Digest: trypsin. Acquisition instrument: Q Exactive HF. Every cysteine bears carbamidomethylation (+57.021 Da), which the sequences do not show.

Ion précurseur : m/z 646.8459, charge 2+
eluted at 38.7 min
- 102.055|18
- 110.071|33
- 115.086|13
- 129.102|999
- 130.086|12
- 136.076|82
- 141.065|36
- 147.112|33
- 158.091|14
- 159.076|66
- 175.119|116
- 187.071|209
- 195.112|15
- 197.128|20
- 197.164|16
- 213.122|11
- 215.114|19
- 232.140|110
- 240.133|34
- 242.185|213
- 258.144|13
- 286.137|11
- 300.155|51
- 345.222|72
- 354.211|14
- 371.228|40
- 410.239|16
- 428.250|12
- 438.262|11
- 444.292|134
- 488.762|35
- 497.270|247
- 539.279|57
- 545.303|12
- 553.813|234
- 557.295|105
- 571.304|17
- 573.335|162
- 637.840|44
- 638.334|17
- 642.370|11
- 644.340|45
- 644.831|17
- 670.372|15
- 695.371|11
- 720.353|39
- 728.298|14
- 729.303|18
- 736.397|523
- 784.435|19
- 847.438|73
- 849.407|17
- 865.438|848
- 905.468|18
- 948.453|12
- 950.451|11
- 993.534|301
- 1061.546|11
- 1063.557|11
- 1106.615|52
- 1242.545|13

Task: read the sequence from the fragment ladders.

Precursor: m/z 646.8459; charge: 2+; neutral mass: 1291.677 Da.

y series | from C-terminus | start H2O + H+ (19.018):
y1 175.119: +156.101 = R
y2 232.140: +57.021 = G
y3 345.222: +113.082 = L/I
y4 444.292: +99.070 = V
y5 573.335: +129.043 = E
y6 736.397: +163.062 = Y
y7 865.438: +129.041 = E
y8 993.534: +128.096 = K
y9 1106.615: +113.081 = L/I
Step from the last y ion to MH+: 186.07 = a gap that may be W, or A + D, or E + G (this step gives no order)

b series, N-terminal residue first, counted from a proton (1.007):
b? 187.071: +186.064 = a gap that may be W, or A + D, or E + G (this step gives no order)
b? 300.155: +113.084 = L/I
b? 428.250: +128.095 = K
b? 557.295: +129.045 = E
b? 720.353: +163.058 = Y
b? 1061.546: +341.193 = an open gap
Remainder from the last b ion to MH+ minus water: 213.13 = a gap that may be G + R, or N + V (this step gives no order)

Putting the steps together: [186.064 Da]LKEYEVLGR. This is not a full sequence. Each L may be isoleucine.

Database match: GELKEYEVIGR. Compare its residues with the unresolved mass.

186.064 Da is GE, whose residues add up to 186.064.
Its calculated mass is 1291.677 Da, and the precursor gives 1291.677.

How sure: 0.99
Ions assigned: 102.06 = imm(E); 136.08 = imm(Y); 158.09 = y(1)-NH3; 159.08 = a(2); 175.12 = y(1); 187.07 = b(2); 215.11 = y(2)-NH3; 232.14 = y(2); 240.13 = internal-KE-H2O; 242.19 = internal-LK; 258.14 = internal-KE; 300.16 = b(3); 345.22 = y(3); 371.23 = internal-ELK; 410.24 = b(4)-H2O; 428.25 = b(4); 444.29 = y(4); 488.76 = y(8)-NH3++; 497.27 = y(8)++; 539.28 = b(5)-H2O; 545.30 = y(9)-NH3++; 553.81 = y(9)++; 557.30 = b(5); 573.34 = y(5); 637.84 = precursor-H2O++; 638.33 = precursor-NH3++; 720.35 = b(6); 736.40 = y(6); 865.44 = y(7); 993.53 = y(8); 1061.55 = b(9); 1106.62 = y(9)